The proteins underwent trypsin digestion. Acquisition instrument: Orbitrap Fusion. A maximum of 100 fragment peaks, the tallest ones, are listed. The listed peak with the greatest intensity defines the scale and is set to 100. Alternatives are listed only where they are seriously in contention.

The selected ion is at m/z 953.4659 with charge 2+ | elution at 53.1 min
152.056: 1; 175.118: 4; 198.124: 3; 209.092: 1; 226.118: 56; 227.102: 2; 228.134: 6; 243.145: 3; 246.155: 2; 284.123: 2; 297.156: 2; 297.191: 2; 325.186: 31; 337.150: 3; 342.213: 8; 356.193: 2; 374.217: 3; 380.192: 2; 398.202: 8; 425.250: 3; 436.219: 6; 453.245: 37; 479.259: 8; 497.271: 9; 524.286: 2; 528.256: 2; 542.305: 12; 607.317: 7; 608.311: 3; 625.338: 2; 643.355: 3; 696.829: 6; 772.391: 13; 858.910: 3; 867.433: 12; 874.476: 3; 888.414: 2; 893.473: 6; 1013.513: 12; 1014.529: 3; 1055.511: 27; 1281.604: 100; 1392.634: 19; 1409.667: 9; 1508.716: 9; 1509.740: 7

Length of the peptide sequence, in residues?
18 residues long.

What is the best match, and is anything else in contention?
ATPQVQPEPADETPAQAR (firm)

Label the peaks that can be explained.
| m/z | ion |
|---|---|
| 175.118 | y(1) |
| 246.155 | y(2) |
| 374.217 | y(3) |
| 542.305 | y(5) |
| 643.355 | y(6) |
| 772.391 | y(7) |
| 1055.511 | y(10) |
| 528.256 | y(10)^2+ |
| 1281.604 | y(12) |
| 1409.667 | y(13) |
| 1508.716 | y(14) |
| 867.433 | y(16)^2+ |
| 398.202 | b(4) |
| 497.271 | b(5) |
| 625.338 | b(6) |
| 1392.634 | y(13)-NH3 |
| 696.829 | y(13)-NH3^2+ |
| 858.910 | y(16)-NH3^2+ |
| 380.192 | b(4)-H2O |
| 479.259 | b(5)-H2O |
| 607.317 | b(6)-H2O |
| 608.311 | b(6)-NH3 |
| 198.124 | int PQ-CO |
| 209.092 | int PE-H2O |
| 226.118 | int PQ |
| 227.102 | int PE |
| 228.134 | int QV |
| 284.123 | int PAD |
| 297.156 | int PAQ |
| 325.186 | int PQV |
| 356.193 | int QVQ |
| 453.245 | int PQVQ |